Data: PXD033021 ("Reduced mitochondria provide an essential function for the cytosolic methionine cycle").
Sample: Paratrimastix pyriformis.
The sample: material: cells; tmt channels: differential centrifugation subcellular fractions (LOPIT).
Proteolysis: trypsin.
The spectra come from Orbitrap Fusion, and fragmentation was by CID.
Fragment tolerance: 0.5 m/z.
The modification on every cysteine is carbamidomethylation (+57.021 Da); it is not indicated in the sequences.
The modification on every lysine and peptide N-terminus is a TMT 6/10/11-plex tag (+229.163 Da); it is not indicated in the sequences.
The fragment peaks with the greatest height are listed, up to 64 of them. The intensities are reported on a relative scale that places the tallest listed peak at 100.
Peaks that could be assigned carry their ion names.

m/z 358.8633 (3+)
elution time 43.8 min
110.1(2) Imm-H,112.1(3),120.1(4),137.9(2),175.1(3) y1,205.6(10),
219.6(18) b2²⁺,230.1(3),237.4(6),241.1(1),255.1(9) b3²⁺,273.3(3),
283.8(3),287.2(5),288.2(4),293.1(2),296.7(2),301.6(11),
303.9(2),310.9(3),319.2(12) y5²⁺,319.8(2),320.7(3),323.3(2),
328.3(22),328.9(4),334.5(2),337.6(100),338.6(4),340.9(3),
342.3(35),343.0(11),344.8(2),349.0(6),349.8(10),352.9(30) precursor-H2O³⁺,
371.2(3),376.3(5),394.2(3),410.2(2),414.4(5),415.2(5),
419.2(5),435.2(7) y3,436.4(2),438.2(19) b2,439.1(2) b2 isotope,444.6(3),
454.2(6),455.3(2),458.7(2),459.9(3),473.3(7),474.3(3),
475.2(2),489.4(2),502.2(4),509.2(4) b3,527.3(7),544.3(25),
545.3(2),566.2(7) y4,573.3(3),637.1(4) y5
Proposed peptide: AHAMM(+15.99)LR (0.70) or AHAM(+15.99)MLR (0.25)
The fragments leave the site open.
Protein: Cullin-associated NEDD8-dissociated protein 1 (PAPYR_1660, A0ABQ8UUC3)
Protein's organism: Paratrimastix pyriformis
Observed mass: 1073.568 Da